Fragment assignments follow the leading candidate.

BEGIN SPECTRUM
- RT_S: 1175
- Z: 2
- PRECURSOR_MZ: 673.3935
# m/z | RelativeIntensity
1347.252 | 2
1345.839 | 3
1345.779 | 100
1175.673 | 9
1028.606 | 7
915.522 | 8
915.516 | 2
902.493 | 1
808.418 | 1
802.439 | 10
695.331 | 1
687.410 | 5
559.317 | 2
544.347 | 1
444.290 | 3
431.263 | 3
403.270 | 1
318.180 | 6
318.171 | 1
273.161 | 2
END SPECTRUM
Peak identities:
m/z 318.180: b3
m/z 403.270: a4
m/z 431.263: b4
m/z 444.290: y4
m/z 544.347: b5
m/z 559.317: y5
m/z 687.410: y6
m/z 802.439: y7
m/z 902.493: b8
m/z 915.522: y8
m/z 1028.606: y9
m/z 1175.673: y10
m/z 1345.779: prec
Suggested sequence: GLFLIDKDGIVR
Confidence: almost certain
Alternatives: none found
PTMs: none
Molecular formula: C62H104N16O17
Calculated monoisotopic mass: 1344.7765 Da
Share of listed intensity explained: 93%
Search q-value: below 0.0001
Species: Akkermansia muciniphila
Neutral mass: 1344.772 Da

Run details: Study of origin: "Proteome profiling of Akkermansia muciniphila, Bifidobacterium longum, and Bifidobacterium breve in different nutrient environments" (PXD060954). Sampled organism(s): Akkermansia muciniphila ATCC BAA-835. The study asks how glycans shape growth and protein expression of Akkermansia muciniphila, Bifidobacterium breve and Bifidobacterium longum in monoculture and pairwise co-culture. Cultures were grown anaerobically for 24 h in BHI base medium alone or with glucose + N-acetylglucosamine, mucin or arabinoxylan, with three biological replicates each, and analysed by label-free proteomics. Sample details: strain: ATCC BAA-835; treatment: monoculture; medium: BHI base medium; material: cell pellet; time: 24 h. Protease: trypsin. Recorded on timsTOF Pro.